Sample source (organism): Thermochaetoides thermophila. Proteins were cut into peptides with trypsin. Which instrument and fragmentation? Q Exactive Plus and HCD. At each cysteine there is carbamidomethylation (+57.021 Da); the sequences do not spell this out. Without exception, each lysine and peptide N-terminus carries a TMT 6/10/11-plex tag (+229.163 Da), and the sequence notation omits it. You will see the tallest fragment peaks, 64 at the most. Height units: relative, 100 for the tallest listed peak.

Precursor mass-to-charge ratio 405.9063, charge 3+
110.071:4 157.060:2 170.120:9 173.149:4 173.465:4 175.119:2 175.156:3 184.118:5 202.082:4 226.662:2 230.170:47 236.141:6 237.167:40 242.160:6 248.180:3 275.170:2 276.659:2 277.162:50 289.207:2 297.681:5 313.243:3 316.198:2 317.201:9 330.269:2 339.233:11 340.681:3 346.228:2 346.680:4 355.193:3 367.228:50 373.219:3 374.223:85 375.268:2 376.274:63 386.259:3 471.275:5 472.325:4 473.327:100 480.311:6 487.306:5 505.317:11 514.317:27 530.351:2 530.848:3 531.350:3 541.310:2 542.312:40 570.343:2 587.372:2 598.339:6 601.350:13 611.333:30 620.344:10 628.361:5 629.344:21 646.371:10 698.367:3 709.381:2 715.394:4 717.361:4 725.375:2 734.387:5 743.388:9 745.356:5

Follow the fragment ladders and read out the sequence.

The neutral mass calculated from the precursor m/z 405.9063 and charge 3+ is 1214.697 Da.

Starting from water plus a proton (19.018), the y series reads from the C-terminus:
y1 376.274: +357.256 = K(+229.16)
y2 473.327: +97.053 = P
y3 587.372: +114.045 = N
Going from the last y ion to the whole peptide (MH+): 628.33 = residues left unassigned

b ions: N-terminus first, starting mass one proton (1.007):
b1 317.201: +316.194 = S with the terminal +229.16
b2 374.223: +57.022 = G
b3 471.275: +97.052 = P
b4 542.312: +71.037 = A
b5 629.344: +87.032 = S
b6 743.388: +114.044 = N
Subtracting water and the last b ion from MH+: 454.31 = a gap, perhaps K(+229.16) + P

The peptide in the match is SGPASNPK, at 1214.702 Da by calculation.

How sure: very high, 99%
Peaks accounted for:
202.082,internal-SN
230.170,tag ion
237.167,y2^2
289.207,a1
317.201,b1
346.228,a2
373.219,y5^2
374.223,b2
376.274,y1
471.275,b3
473.327,y2
514.317,a4
542.312,b4
570.343,y3-NH3
587.372,y3
601.350,a5
611.333,b5-H2O
629.344,b5
715.394,a6
725.375,b6-H2O
743.388,b6